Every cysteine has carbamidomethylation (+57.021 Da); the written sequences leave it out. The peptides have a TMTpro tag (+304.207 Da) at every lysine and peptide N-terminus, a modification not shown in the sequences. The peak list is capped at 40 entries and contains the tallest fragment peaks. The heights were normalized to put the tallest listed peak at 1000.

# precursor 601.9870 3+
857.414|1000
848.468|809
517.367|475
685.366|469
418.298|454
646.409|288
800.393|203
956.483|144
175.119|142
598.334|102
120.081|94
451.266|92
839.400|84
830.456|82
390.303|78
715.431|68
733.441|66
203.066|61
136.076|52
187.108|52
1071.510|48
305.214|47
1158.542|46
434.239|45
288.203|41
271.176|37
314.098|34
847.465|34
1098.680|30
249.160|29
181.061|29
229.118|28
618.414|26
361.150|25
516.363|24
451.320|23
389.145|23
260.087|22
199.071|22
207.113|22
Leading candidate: IVESDVGDSFYIR - 0.99
Modifications: only the fixed ones
Molecular formula: C75[13C]7H127N17[15N]2O26
Theoretical neutral mass: 1802.9375 Da
Explained intensity: 94%
Bond coverage: 12 of 12
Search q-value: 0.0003
From protein: Tight junction protein ZO-1 (Tjp1, A0A0G2K2P5)
Organism: Rattus norvegicus
Measured neutral mass: 1802.939 Da
Fragment assignments:
ion	m/z
y1	175.119
y2	288.203
y3	451.266
y4	598.334
y5	685.366
y6	800.393
y7	857.414
y8	956.483
y9	1071.510
y10	1158.542
b1	418.298
b2	517.367
b3	646.409
b4	733.441
b5	848.468
y2-NH3	271.176
y3-NH3	434.239
y7-H2O	839.400
b4-H2O	715.431
b5-H2O	830.456
a1	390.303
a3	618.414
SD internal	203.066
VE internal	229.118
GDS internal	260.087
imm. F	120.081
imm. Y	136.076
cleaved tag	305.214

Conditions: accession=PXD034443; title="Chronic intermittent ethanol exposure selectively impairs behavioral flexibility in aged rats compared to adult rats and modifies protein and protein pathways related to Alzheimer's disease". Source species: Rattus norvegicus. The enzyme used for digestion was trypsin. Recorded on Q Exactive HF.